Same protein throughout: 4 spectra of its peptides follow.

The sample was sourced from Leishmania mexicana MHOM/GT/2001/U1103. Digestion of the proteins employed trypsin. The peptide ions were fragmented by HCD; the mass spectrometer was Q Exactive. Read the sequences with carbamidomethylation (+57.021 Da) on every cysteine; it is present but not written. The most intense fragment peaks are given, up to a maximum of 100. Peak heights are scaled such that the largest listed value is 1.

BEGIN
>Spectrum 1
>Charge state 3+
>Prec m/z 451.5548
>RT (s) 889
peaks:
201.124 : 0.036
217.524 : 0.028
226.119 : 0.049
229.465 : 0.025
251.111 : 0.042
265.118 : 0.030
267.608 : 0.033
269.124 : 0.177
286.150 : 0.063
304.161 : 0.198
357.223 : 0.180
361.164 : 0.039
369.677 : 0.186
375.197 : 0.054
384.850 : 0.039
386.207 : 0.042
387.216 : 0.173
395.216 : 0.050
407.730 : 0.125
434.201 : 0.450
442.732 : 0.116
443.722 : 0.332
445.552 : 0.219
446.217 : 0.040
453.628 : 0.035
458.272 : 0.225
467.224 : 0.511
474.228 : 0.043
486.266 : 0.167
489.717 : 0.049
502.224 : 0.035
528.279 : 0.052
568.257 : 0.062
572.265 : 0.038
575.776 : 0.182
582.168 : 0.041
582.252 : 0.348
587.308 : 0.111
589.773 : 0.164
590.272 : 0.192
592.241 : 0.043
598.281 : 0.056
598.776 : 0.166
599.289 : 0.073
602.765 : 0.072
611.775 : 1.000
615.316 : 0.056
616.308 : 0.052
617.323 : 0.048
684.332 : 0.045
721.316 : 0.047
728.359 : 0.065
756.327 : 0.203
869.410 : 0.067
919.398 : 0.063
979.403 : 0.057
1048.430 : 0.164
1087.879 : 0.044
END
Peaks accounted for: y2 +ER 304.16, y3 +Y 467.22, y4 +D 582.25, y5 2+ +R 369.68, y6 2+ +E 434.20, y8 3+ +RE 384.85, b2 +LS 201.12, b3 +R 357.22, b4 +E 486.27, b6 2+ +ER 386.21, b7 2+ +D 443.72, b9 2+ +YE 589.77, y2-H2O 286.15, y5-NH3 721.32, y5-NH3 2+ 361.16, y7-NH3 979.40, y7-H2O 2+ 489.72, y8-NH3 2+ 568.26, y9-NH3 2+ 611.78, b5-NH3 598.28, b7-NH3 869.41, a4 458.27, precursor-H2O 3+ 445.55, int(SREE) 502.22, b9 2+ isotope 590.27
Best hit: LSREERDYER
Probability: 99%

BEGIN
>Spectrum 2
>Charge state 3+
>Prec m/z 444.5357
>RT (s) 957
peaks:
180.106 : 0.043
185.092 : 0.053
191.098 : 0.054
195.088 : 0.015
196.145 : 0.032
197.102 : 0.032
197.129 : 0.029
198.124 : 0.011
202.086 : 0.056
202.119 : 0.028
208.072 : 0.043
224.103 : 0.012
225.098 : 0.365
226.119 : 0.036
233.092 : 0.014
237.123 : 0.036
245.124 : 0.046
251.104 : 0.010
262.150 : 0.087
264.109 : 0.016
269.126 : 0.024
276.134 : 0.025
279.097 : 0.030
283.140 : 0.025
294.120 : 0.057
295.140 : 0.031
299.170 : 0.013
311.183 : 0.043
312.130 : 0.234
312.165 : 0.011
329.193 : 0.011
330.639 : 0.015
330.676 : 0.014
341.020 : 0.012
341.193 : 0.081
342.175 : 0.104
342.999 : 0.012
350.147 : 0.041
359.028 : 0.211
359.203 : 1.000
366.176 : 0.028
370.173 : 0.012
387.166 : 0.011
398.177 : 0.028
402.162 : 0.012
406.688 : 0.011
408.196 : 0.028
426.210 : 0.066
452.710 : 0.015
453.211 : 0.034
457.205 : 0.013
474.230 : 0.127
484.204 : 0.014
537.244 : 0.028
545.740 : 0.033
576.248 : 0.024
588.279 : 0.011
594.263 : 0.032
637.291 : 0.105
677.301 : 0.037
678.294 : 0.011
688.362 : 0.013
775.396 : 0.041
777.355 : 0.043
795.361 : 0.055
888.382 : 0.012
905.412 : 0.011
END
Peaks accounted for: y2 +SR 262.15, y3 +P 359.20, y3 2+ 180.11, y4 +D 474.23, y5 +Y 637.29, y7 +GT 795.36, b2 +SH 225.10, b3 +S 312.13, b5 +PQ 537.24, b5 2+ 269.13, b6 +G 594.26, y2-NH3 245.12, y3-H2O 341.19, y3-NH3 342.18, y4-NH3 457.21, y7-H2O 777.36, y8-H2O 905.41, y8-H2O 2+ 453.21, y10-NH3 2+ 545.74, b3-H2O 294.12, b6-H2O 576.25, b7-H2O 677.30, a2 197.10, int(SP) 185.09, int(PQ-CO) 198.12, int(PQ) 226.12, int(YD-CO) 251.10, int(YD) 279.10, int(PQG) 283.14, int(SPQG) 370.17
Best hit: SHSPQGTYDPSR
Probability: 99%

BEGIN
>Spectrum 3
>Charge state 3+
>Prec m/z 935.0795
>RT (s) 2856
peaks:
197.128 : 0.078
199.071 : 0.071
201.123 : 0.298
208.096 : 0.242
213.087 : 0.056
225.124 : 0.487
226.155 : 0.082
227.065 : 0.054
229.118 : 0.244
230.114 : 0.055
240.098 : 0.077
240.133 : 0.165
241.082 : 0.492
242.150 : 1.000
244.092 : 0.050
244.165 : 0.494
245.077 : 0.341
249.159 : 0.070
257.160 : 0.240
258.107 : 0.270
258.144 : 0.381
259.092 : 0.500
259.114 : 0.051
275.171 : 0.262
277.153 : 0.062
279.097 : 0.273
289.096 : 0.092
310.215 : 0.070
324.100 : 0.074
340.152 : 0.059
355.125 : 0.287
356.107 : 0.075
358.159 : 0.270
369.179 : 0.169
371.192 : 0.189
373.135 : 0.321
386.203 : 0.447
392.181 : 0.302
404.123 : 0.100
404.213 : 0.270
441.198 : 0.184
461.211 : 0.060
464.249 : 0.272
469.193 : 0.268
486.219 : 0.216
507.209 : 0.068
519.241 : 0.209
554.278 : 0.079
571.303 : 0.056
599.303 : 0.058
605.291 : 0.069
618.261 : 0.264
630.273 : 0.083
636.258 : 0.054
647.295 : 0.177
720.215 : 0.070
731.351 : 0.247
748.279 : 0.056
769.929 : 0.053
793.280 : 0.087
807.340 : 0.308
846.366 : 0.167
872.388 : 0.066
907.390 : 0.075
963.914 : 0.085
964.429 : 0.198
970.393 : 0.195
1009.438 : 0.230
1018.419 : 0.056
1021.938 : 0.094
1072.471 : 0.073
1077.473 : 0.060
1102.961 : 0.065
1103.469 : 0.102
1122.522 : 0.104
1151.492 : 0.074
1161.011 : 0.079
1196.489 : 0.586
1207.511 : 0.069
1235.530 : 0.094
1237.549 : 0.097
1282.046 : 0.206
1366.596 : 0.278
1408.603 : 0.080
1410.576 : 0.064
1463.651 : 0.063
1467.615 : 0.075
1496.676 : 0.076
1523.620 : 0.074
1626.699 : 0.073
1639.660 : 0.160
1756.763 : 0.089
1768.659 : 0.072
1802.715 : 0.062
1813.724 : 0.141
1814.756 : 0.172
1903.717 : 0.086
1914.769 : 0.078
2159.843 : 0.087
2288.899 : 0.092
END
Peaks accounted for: y2 +QK 275.17, y3 +E 404.21, y4 +D 519.24, y5 +Q 647.30, y7 +YC 970.39, y9 +PE 1196.49, y11 +RD 1467.62, y15 2+ 963.91, y17 2+ +YD 1102.96, b2 +LQ 242.15, b3 +E 371.19, b4 +D 486.22, b5 +L 599.30, y2-H2O 257.16, y2-NH3 258.14, y3-H2O 386.20, y5-NH3 630.27, b2-NH3 225.12, b4-NH3 469.19, int(EDL-H2O) 340.15, int(QED-H2O) 355.13, int(EDL) 358.16, int(QED) 373.14, int(DLY) 392.18, int(CQD) 404.12, int(DLYD) 507.21, int(PEYCQD) 793.28, y17 2+ isotope 1103.47
Best hit: LQEDLYDISMQRDPEYCQDEQK
Probability: 99%

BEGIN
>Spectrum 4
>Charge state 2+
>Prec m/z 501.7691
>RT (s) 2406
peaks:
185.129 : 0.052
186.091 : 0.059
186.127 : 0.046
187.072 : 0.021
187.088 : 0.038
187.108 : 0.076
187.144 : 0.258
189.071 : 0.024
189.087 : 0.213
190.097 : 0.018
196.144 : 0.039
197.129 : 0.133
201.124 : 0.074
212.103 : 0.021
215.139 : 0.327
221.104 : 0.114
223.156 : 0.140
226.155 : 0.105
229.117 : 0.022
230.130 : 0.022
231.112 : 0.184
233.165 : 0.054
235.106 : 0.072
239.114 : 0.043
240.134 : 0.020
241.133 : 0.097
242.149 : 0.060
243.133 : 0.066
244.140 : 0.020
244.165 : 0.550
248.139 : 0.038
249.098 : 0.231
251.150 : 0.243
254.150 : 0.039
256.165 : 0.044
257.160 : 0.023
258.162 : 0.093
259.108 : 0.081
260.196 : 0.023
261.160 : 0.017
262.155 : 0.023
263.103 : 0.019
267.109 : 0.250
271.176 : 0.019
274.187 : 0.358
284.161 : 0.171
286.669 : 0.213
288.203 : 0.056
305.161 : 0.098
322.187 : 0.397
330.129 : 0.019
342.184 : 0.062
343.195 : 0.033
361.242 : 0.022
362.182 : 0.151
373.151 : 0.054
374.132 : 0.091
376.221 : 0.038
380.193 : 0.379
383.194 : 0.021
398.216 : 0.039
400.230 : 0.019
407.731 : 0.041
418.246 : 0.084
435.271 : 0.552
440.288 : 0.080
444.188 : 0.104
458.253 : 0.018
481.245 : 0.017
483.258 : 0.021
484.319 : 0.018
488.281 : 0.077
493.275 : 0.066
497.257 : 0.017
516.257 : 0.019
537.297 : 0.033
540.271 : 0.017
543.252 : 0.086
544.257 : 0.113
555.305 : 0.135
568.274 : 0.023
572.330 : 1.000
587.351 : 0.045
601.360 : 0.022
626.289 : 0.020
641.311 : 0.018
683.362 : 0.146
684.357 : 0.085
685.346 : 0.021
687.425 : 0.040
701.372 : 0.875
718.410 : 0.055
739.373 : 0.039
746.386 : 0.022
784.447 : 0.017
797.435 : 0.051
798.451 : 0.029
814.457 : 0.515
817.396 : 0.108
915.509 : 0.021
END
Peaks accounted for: y2 +FR 322.19, y3 +L 435.27, y4 +H 572.33, y4 2+ 286.67, y5 +E 701.37, y6 +L 814.46, y6 2+ 407.73, y7 +T 915.51, y7 2+ 458.25, b2 +ST 189.09, b5 +LEH 568.27, y2-NH3 305.16, y3-NH3 418.25, y4-NH3 555.31, y5-H2O 683.36, y5-H2O 2+ 342.18, y6-NH3 797.44, b3-H2O 284.16, int(TL-CO) 187.14, int(TL-H2O) 197.13, int(TL) 215.14, int(HL-CO) 223.16, int(LF-CO) 233.17, int(EH-CO) 239.11, int(LE) 243.13, int(EH-H2O) 249.10, int(HL) 251.15, int(LF) 261.16, int(EH) 267.11, int(LEH-H2O) 362.18, int(LEH) 380.19, int(HLF) 398.22, int(LEHL) 493.28
Best hit: STLEHLFR
Probability: 90%

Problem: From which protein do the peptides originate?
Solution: BILBO1 N-terminal domain-containing protein (LMXM_28_1250, E9AZU4).

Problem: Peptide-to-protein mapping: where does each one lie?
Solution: STLEHLFR (34-41), LQEDLYDISMQRDPEYCQDEQK (359-380), LSREERDYER (395-404), SHSPQGTYDPSR (422-433).

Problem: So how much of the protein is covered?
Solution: Of 438 residues, they cover 52 (12%).